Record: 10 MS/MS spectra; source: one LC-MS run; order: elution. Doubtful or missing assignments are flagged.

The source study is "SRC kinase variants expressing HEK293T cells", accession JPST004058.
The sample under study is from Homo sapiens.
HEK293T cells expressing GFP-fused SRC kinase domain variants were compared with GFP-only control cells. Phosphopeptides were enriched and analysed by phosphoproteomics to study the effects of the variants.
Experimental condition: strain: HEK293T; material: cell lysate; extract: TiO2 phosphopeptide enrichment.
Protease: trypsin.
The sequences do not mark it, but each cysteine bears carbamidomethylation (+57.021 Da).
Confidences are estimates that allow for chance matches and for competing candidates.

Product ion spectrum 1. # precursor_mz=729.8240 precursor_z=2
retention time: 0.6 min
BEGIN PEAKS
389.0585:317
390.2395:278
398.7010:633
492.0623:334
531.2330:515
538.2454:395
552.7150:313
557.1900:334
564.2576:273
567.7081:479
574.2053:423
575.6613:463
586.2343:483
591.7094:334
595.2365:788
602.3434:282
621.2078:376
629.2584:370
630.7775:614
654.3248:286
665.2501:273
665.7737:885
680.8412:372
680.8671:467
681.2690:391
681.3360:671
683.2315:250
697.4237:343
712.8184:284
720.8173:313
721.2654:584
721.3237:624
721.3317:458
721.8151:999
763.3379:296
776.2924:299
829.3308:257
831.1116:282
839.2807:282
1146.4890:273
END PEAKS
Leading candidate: KADGY[Phospho]NQPDSKR
How sure: about even
Annotation:
665.7737 y11++
680.8412 p-H3PO4++
720.8173 p-H2O++
390.2395 y3

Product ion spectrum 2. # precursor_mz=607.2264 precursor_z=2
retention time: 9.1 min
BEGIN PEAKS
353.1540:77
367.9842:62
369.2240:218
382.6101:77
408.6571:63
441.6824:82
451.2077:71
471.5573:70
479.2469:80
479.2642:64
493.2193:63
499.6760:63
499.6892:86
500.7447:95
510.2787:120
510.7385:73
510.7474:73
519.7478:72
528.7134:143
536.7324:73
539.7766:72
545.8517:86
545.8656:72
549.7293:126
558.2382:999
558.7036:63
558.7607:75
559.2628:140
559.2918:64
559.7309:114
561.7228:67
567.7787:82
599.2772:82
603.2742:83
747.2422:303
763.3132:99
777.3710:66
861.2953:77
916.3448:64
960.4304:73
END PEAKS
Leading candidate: SGAHS[Phospho]SAS[Phospho]PPR
How sure: about even
Could also be: SGAHSS[Phospho]AS[Phospho]PPR - less likely; SGAHS[Phospho]S[Phospho]ASPPR - less likely
Annotation (best match):
558.2382 p-H3PO4++
747.2422 b8-H3PO4
369.2240 y3
763.3132 y7-H3PO4
861.2953 y7
353.1540 b4
499.6760 y8++

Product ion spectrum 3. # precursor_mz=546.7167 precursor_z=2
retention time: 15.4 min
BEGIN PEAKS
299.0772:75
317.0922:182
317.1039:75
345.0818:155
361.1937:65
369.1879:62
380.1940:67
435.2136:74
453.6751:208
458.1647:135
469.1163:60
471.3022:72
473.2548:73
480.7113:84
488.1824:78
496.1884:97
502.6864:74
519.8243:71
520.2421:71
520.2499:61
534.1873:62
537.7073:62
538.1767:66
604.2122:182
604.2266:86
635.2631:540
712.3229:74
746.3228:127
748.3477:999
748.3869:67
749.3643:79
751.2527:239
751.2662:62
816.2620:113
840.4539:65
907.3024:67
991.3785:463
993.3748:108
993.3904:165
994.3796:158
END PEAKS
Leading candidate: TY[Phospho]LDSEER
How sure: almost certain
Annotation:
748.3477 y6
635.2631 y5
991.3785 y7
317.0922 a2
345.0818 b2
458.1647 b3
496.1884 y7++
520.2421 y4
537.7073 p-H2O++

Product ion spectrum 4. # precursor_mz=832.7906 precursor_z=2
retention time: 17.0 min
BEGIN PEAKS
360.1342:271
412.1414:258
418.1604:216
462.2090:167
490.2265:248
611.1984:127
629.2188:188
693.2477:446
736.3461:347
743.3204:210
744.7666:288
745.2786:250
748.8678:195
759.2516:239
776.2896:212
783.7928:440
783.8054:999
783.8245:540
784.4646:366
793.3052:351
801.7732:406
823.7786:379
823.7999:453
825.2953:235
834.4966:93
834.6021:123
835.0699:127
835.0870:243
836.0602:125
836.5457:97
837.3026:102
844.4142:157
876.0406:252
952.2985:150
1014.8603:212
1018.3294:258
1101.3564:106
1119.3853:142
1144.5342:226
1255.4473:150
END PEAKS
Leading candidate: RSSMS[Phospho]MEETEHTC
How sure: less likely
Could also be: RSS[Phospho]MSMEETEHTC - less likely; RS[Phospho]SMSMEETEHTC - less likely
Annotation (best match):
783.8054 p-H3PO4++
693.2477 b11++
823.7786 p-H2O++
1018.3294 b8
776.2896 y6
629.2188 b5
462.2090 b4
1119.3853 b9
611.1984 b5-H2O
1101.3564 b9-H2O

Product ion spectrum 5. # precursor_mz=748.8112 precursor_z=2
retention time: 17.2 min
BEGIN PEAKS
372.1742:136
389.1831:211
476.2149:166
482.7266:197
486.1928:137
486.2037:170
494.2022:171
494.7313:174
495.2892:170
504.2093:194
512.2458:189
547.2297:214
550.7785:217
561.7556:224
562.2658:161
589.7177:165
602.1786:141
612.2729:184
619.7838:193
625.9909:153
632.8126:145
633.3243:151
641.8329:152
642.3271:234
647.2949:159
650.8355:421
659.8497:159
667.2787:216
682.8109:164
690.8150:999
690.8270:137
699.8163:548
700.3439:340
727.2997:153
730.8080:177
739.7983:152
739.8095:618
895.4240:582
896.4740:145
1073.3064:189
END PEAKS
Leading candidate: EFTGS[Phospho]PPSS[Phospho]ATKK
How sure: less likely
Could also be: EFTGS[Phospho]PPS[Phospho]SATKK - less likely; EFTGS[Phospho]PPSSAT[Phospho]KK - less likely
Annotation (best match):
895.4240 y8
699.8163 p-H3PO4++
561.7556 y11-H3PO4++
482.7266 y9-H3PO4++
504.2093 b5-H3PO4
739.7983 p-H2O++
602.1786 b5

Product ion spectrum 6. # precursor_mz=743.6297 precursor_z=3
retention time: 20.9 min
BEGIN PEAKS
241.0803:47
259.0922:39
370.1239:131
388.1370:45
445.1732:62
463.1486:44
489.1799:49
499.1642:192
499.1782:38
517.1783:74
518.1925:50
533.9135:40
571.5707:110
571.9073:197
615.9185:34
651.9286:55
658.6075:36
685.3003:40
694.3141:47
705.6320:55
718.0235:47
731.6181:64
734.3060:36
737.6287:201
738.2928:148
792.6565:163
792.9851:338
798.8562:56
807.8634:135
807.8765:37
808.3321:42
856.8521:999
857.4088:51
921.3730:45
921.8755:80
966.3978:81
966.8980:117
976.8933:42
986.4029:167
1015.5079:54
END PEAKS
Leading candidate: EEEEPMDTSSVTHTEHY[Phospho]K
How sure: less likely
Could also be: EEEEPMDTSSVTHT[Phospho]EHYK - less likely; EEEEPMDTSS[Phospho]VTHTEHYK - less likely; EEEEPMDTSSVT[Phospho]HTEHYK - less likely
Annotation (best match):
856.8521 y14++
737.6287 p-H2O+++
499.1642 b4-H2O
370.1239 b3-H2O
921.8755 y15++ isotope
517.1783 b4
445.1732 internal PMDT
489.1799 a4
241.0803 b2-H2O
388.1370 b3
921.3730 y15++
808.3321 y13++
976.8933 y16-H2O++
685.3003 y11++
259.0922 b2
734.3060 y12-NH3++

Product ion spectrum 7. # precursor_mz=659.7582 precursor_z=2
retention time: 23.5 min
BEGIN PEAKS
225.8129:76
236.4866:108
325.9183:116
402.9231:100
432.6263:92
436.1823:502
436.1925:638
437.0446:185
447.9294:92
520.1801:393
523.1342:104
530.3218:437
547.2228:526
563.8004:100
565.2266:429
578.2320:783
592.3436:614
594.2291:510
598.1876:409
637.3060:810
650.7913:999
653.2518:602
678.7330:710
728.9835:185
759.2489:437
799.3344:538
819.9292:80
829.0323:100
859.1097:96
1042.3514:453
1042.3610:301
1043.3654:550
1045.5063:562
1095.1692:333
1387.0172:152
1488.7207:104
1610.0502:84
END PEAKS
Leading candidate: YLY[Phospho]AYECEK
How sure: almost certain
Annotation:
578.2320 y8++
1043.3654 b7
799.3344 y6
547.2228 y4-H2O
436.1823 y3
565.2266 y4
520.1801 b3
1042.3610 y7

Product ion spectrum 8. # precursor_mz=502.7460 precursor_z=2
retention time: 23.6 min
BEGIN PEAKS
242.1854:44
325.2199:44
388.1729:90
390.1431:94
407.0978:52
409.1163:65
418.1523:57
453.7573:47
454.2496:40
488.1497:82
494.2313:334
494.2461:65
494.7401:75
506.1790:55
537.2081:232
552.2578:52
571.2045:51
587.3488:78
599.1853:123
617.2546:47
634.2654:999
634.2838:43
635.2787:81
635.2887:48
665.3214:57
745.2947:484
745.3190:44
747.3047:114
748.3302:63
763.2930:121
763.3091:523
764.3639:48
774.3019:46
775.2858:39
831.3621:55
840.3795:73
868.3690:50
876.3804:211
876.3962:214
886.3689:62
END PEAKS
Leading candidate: KIEPFY[Phospho]K
How sure: almost certain
Annotation:
634.2654 y4
763.3091 y5
745.2947 y5-H2O
494.2313 p-NH3++
537.2081 y3
876.3962 y6
390.1431 y2
840.3795 b6-H2O
453.7573 p-H3PO4++
242.1854 b2

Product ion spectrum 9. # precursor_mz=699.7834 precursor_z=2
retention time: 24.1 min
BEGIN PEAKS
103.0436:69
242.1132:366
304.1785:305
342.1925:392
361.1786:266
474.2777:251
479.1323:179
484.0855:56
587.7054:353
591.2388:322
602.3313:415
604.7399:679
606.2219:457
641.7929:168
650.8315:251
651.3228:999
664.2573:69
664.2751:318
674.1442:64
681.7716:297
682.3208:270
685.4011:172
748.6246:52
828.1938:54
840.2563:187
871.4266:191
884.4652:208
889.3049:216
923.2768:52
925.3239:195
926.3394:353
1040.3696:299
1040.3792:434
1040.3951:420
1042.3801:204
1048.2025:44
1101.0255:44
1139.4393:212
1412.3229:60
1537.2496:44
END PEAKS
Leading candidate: ATSVDY[Phospho]SSFADR
How sure: highly likely
Annotation:
604.7399 y10-H2O++
242.1132 b3-H2O
1040.3696 y8
682.3208 y6
361.1786 y3
1139.4393 y9
664.2573 y11++

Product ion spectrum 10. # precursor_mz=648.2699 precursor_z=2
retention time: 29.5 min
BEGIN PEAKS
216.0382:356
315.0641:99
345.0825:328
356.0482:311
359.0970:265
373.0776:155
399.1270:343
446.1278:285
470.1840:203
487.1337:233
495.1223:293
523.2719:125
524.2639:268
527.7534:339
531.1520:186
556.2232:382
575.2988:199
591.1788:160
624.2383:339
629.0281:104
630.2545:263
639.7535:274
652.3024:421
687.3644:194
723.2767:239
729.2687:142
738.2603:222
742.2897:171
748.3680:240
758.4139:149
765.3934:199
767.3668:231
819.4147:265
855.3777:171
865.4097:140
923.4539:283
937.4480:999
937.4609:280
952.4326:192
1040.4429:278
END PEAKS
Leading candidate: Y[Phospho]ESALENFSR
How sure: highly likely
Annotation:
652.3024 y5
216.0382 a1
345.0825 a2
923.4539 y8
639.7535 p-NH3++
819.4147 y7-NH3
748.3680 y6-NH3
765.3934 y6
531.1520 b4
373.0776 b2
523.2719 y4